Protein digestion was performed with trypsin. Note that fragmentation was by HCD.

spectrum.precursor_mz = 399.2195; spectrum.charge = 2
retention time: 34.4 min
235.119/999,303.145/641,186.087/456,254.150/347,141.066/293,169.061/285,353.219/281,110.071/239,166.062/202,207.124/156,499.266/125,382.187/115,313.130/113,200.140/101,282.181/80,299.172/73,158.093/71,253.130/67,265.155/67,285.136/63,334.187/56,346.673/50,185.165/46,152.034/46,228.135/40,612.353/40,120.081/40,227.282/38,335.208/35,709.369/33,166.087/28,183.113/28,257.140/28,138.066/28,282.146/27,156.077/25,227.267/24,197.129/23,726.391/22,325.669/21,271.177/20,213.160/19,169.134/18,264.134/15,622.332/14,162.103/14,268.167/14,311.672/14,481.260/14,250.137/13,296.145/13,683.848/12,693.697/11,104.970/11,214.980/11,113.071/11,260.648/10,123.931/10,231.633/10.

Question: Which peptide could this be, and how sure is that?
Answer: ANLVPHF (confidence 99%)

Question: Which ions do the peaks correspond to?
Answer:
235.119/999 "?",303.145/641 "y2",186.087/456 "b2",254.150/347 "?",141.066/293 "?",169.061/285 "b2-NH3",353.219/281 "?",110.071/239 "immonium H",166.062/202 "?",207.124/156 "?",499.266/125 "y4",382.187/115 "y3-H2O",313.130/113 "?",200.140/101 "?",282.181/80 "?",299.172/73 "b3",158.093/71 "a2",253.130/67 "?",265.155/67 "?",285.136/63 "y2-H2O",334.187/56 "internal VPH",346.673/50 "?",185.165/46 "?",152.034/46 "?",228.135/40 "?",612.353/40 "y5",120.081/40 "immonium F",227.282/38 "?",335.208/35 "?",709.369/33 "y6-NH3",166.087/28 "y1",183.113/28 "?",257.140/28 "?",138.066/28 "?",282.146/27 "b3-NH3",156.077/25 "?",227.267/24 "?",197.129/23 "?",726.391/22 "y6",325.669/21 "?",271.177/20 "a3",213.160/19 "?",169.134/18 "?",264.134/15 "?",622.332/14 "?",162.103/14 "?",268.167/14 "?",311.672/14 "?",481.260/14 "y4-H2O",250.137/13 "y4^2",296.145/13 "?",683.848/12 "?",693.697/11 "?",104.970/11 "?",214.980/11 "?",113.071/11 "?",260.648/10 "?",123.931/10 "?",231.633/10 "?".